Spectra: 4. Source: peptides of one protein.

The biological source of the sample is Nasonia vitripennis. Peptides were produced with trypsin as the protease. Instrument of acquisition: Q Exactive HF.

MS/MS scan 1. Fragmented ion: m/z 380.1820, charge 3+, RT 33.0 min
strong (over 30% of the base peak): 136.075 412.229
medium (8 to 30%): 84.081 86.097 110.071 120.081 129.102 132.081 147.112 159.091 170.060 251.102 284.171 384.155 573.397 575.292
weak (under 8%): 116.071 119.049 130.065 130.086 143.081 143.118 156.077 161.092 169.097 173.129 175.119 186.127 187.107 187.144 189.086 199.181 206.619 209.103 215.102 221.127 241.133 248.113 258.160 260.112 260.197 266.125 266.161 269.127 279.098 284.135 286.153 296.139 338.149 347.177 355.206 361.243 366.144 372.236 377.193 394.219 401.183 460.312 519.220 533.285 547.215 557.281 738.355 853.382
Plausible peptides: {"WVDYYGAHK": "firm, 99%"}
Marked peaks:
y1	147.112
y2	284.171
y3	355.206
y4	412.229
y4++	206.619
y5	575.292
y6	738.355
y7	853.382
b2	286.153
b3	401.183
y1-H2O	129.102
y1-NH3	130.086
y2-H2O	266.161
y4-H2O	394.219
a2	258.160
int VD-CO	187.107
int AH	209.103
int VD	215.102
int DY-CO	251.102
int GAH	266.125
int DY	279.098
int YYG	384.155
immonium K-NH3	84.081
immonium H	110.071
immonium Y	136.075
immonium W	159.091

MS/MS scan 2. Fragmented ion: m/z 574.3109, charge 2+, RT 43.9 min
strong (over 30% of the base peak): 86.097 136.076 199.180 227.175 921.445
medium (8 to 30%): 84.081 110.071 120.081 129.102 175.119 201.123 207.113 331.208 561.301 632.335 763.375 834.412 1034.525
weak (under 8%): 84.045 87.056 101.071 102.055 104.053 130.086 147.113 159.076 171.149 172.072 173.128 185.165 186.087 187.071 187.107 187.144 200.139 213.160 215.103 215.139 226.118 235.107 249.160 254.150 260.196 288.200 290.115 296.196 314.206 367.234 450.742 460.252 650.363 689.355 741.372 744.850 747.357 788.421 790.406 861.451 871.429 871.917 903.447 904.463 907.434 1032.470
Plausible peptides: {"ILSAMATEGVR": "firm, 99%"}
Marked peaks:
y1	175.119
y3	331.208
y4	460.252
y5	561.301
y6	632.335
y7	763.375
y8	834.412
y9	921.445
y10	1034.525
b2	227.175
b3	314.206
b3-H2O	296.196
b4-H2O	367.234
a2	199.180
int SA	159.076
int LS-CO	173.128
int EG	187.071
int LS	201.123
int SAM	290.115
immonium E-H2O	84.045
immonium L/I	86.097
immonium E	102.055
immonium M	104.053

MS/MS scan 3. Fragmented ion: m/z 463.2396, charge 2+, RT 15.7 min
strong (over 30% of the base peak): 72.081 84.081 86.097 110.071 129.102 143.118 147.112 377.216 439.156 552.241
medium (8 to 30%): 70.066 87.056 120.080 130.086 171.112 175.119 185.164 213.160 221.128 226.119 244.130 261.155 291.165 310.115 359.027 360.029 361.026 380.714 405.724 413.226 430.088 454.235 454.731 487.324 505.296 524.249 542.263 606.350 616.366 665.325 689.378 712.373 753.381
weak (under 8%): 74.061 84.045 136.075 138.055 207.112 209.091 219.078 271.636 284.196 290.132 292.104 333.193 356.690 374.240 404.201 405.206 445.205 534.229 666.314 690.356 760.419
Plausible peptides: {"DGHEILNK": "firm, 99%"}
Marked peaks:
y1	147.112
y2	261.155
y3	374.240
y4	487.324
y5	616.366
y6++	377.216
y7++	405.724
b3	310.115
b4	439.156
b5	552.241
b6	665.325
y1-H2O	129.102
y1-NH3	130.086
y2-NH3	244.130
b3-H2O	292.104
b5-H2O	534.229
a5	524.249
parent-H2O++	454.235
parent-NH3++	454.731
immonium E-H2O	84.045
immonium K-NH3	84.081
immonium L/I	86.097
immonium N	87.056
immonium H	110.071
Probable second peptide in the scan: VAM(+15.99)TTLGSK (2+), giving b2 171.112, y3 291.165, y5 505.296, y6 606.350, y7 753.381

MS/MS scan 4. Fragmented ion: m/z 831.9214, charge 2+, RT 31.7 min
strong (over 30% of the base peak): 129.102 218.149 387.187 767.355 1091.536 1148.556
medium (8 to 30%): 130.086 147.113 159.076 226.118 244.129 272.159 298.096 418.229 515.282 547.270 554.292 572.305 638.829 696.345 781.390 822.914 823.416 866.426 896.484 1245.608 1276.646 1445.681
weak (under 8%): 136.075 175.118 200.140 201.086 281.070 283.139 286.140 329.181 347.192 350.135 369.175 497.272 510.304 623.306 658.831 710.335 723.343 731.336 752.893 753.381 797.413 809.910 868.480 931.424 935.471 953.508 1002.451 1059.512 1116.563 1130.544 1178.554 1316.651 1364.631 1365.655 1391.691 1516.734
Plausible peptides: {"TGLDKGPQVGYEAEAK": "firm, 99%"}
Marked peaks:
y1	147.113
y2	218.149
y3	347.192
y4	418.229
y5	547.270
y6	710.335
y7	767.355
y8	866.426
y10	1091.536
y11	1148.556
y12	1276.646
y12++	638.829
y13	1391.691
y13++	696.345
y14++	752.893
y15++	781.390
b2	159.076
b3	272.159
b4	387.187
b5	515.282
b6	572.305
b8	797.413
b9	896.484
b10	953.508
b11	1116.563
b12	1245.608
b12++	623.306
b13	1316.651
b13++	658.831
b14	1445.681
b14++	723.343
b15	1516.734
y1-H2O	129.102
y1-NH3	130.086
y2-H2O	200.140
y3-H2O	329.181
y11-H2O	1130.544
b4-H2O	369.175
b5-H2O	497.272
b6-H2O	554.292
parent-H2O++	822.914
parent-NH3++	823.416
int EA	201.086
int PQ	226.118
int DK	244.129
int GPQ	283.139
int GLD	286.140
int GYE	350.135
immonium Y	136.075

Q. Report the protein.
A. Trifunctional enzyme subunit alpha, mitochondrial (A0A7M7GF85).

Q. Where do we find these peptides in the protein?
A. DGHEILNK (123-130), TGLDKGPQVGYEAEAK (312-327), ILSAMATEGVR (552-562), WVDYYGAHK (721-729).

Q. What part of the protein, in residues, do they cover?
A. 44 of 765 residues (6%).